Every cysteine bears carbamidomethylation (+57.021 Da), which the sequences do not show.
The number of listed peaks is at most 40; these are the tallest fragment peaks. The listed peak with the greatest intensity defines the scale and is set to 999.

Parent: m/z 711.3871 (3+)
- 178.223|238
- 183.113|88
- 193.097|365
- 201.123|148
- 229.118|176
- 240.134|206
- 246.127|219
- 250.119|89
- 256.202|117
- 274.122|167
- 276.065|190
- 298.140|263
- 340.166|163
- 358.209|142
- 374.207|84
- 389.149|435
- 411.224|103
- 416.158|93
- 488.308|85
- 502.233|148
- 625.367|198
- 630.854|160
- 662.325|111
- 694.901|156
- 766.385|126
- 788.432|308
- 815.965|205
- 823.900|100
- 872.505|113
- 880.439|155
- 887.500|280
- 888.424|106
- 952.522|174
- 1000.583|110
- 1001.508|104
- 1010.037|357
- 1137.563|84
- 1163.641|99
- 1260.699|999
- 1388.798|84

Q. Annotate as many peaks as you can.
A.
488.308  y4+
625.367  y5+
788.432  y6+
887.500  y7+
1000.583  y8+
1163.641  y9+
1260.699  y10+
630.854  y10++
1388.798  y11+
694.901  y11++
815.965  y13++
872.505  y14++
952.522  y15++
1010.037  y16++
229.118  b2+
389.149  b3+
502.233  b4+
880.439  b14++
201.123  a2+
246.127  int(CI-CO)
274.122  int(CI)
276.065  int(DC)
374.207  int(PYL)
416.158  int(YHD)

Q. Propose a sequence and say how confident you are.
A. IDCIIEKPYLVYHDIIK (very high)

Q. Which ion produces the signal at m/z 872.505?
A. m/z 872.505, ion y14++, the last 14 residues (IIEKPYLVYHDIIK), charge 2+.

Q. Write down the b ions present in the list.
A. b2, b3, b4 and b14.

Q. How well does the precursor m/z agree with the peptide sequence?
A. By calculation the m/z is 711.3869, which means an error of +0.3 ppm.